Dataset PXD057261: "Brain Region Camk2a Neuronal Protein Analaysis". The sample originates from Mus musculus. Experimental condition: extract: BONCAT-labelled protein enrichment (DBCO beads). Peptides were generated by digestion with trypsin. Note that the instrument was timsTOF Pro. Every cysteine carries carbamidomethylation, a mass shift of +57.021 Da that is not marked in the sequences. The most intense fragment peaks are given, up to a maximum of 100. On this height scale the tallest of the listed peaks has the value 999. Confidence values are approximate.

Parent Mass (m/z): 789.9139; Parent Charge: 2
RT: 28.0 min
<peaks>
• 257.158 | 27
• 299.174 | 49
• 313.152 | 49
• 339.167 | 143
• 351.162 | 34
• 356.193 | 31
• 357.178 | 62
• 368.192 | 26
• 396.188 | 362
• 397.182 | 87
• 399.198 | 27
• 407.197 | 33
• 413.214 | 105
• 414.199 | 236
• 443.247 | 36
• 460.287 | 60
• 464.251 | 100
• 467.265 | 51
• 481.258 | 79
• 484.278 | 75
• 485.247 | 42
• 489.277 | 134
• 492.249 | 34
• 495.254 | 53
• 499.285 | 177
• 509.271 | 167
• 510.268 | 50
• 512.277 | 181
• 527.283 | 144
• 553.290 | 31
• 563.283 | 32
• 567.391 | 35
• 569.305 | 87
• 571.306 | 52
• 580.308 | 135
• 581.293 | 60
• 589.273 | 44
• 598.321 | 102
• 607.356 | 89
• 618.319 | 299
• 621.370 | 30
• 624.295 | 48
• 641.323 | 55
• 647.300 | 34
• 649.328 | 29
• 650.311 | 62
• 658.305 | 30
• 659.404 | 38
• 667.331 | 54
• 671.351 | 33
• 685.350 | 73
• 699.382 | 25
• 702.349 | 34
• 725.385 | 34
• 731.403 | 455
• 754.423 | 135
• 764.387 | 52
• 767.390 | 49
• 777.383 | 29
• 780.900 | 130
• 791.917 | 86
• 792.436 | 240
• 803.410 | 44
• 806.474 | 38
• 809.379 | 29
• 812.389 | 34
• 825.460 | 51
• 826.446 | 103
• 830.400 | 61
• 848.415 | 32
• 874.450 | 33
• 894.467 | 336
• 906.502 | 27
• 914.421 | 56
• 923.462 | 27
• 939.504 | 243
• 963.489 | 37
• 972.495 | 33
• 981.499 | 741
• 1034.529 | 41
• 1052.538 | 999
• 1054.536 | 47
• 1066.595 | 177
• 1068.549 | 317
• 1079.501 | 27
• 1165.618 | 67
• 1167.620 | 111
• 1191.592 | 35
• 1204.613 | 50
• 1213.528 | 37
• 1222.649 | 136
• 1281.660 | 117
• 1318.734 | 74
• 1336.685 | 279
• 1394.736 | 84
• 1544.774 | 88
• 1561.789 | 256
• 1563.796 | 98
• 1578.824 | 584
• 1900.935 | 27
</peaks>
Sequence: EINGLASYLENLSR
P(correct): 99%
Elemental formula: C68H111N19O24; Precursor mass error: +5.3 ppm; Explained intensity: 50%; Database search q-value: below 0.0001; Protein match: Tax1-binding protein 1 homolog (Tax1bp1, Q3UKC1); Position in protein: 599-612; Protein's organism: Mus musculus; Observed mass: 1577.813 Da; Order not shown by the fragments: N11-R14
Fragment ions: 339.17 = b3-18, 356.19 = internal-NGLA, 357.18 = b3, 396.19 = b4-18, 414.20 = b4, 489.28 = y4, 499.29 = a5, 509.27 = b5-18, 527.28 = b5, 580.31 = b6-18, 581.29 = b6-17, 598.32 = b6, 618.32 = y5, 685.35 = b7, 725.39 = y13^2, 731.40 = y6, 780.90 = precursor-18^2, 830.40 = b8-18, 848.42 = b8, 894.47 = y7, 963.49 = y8-18, 981.50 = y8, 1034.53 = y9-18, 1052.54 = y9, 1165.62 = y10, 1222.65 = y11, 1336.69 = y12
Probable co-eluting peptide: ANINVENAFFTLAR/2 at m/z 790.42, with 413.21 = b4, 460.29 = y4, 607.36 = y5, 641.32 = b6, 754.42 = y6, 825.46 = y7, 939.50 = y8, 1068.55 = y9, 1167.62 = y10, 1281.66 = y11, 1394.74 = y12